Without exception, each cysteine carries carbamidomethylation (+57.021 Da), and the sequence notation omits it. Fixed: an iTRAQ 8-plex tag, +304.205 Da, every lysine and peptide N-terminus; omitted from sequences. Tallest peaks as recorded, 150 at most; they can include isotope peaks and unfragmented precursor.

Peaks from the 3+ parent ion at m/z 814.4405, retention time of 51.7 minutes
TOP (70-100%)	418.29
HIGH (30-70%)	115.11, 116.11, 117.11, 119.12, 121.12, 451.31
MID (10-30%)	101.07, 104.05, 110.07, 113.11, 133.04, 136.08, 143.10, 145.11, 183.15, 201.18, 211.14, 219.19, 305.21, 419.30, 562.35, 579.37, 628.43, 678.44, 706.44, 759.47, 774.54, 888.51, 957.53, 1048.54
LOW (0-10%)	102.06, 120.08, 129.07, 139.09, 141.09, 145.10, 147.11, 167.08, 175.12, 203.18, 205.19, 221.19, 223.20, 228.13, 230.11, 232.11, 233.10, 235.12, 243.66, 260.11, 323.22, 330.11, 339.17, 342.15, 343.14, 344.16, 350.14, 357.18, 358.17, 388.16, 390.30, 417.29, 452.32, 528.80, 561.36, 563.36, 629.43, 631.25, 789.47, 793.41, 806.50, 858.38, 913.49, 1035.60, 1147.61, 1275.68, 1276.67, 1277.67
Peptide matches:
  LPLMECVQMTQQVQK (prob. 0.99)
Modifications: only the fixed ones
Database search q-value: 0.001
Source protein: ATP-dependent 6-phosphofructokinase (pfkpa, A0AA96KEF4)
Protein's organism: Ctenopharyngodon idella
Observed mass: 2440.300 Da
Stretches of unproven order: P2-L3, T10-Q11
Fragment assignments: 101.07 [immonium Q], 102.06 [immonium E], 104.05 [immonium M], 113.11 [reporter], 115.11 [reporter], 116.11 [reporter], 117.11 [reporter], 119.12 [reporter], 121.12 [reporter], 133.04 [immonium C(cam)], 183.15 [int(PL-CO)], 211.14 [int(PL)], 228.13 [int(VQ)], 230.11 [int(TQ)], 232.11 [int(CV-CO)], 233.10 [int(MT)], 260.11 [int(CV)], 305.21 [cleaved tag], 358.17 [int(TQQ)], 388.16 [int(CVQ)], 390.30 [a1], 418.29 [b1], 419.30 [b1 isotope], 451.31 [y1], 452.32 [y1 isotope], 561.36 [y2-H2O], 562.35 [y2-NH3], 579.37 [y2], 628.43 [b3], 629.43 [b3 isotope], 631.25 [int(PLMEC)], 678.44 [y3], 759.47 [b4], 789.47 [y4-NH3], 806.50 [y4], 888.51 [b5], 1035.60 [y6], 1048.54 [b6], 1147.61 [b7], 1275.68 [b8], 1276.67 [b8 isotope], 1277.67 [y8-NH3]

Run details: Proteolysis was carried out with trypsin. Measured on Q Exactive.